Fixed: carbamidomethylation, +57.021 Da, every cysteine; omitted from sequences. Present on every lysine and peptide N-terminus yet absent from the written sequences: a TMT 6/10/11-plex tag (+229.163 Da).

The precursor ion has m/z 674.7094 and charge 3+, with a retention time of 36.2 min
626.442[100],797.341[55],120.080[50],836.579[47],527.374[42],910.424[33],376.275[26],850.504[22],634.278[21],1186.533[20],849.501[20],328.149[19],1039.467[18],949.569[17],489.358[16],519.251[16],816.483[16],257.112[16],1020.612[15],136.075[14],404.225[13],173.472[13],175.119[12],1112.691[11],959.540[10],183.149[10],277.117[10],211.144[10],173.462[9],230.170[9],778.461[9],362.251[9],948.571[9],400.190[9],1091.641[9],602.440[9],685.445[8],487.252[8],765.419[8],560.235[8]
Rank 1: LLAVPLFELYDN[Deamidated]TQR
How sure: very high
Modifications: deamidation on N12
Monoisotopic mass: 2021.1036 Da
From protein: Cleavage and polyadenylation specificity factor subunit 5 (CTHT_0025930, G0S693)
Residues whose order the peaks leave open: L1-A3, P5-L6, T13-Q14
Peaks accounted for:
ion	m/z
b4+	626.442
y6+	797.341
immonium F	120.080
b6+	836.579
b3+	527.374
y7+	910.424
y5+	634.278
y9+	1186.533
y8+	1039.467
y4+	519.251
immonium Y	136.075
y3+	404.225
y1+	175.119
b8+	1112.691
int(PL-CO)	183.149
int(FE)	277.117
int(PL)	211.144
intact tag	230.170
int(PLFE)	487.252

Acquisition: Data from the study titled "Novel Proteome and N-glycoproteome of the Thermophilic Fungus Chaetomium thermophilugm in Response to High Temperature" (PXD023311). Taxon: Thermochaetoides thermophila. Sample details: strain: CGMCC 3.17990; material: mycelium; medium: CCM medium; time: 3 days growth; temperature: 30, 50 and 55 °C mixed in one TMT set; fraction: 9. Protein digestion was performed with trypsin. These are HCD spectra acquired on Q Exactive Plus.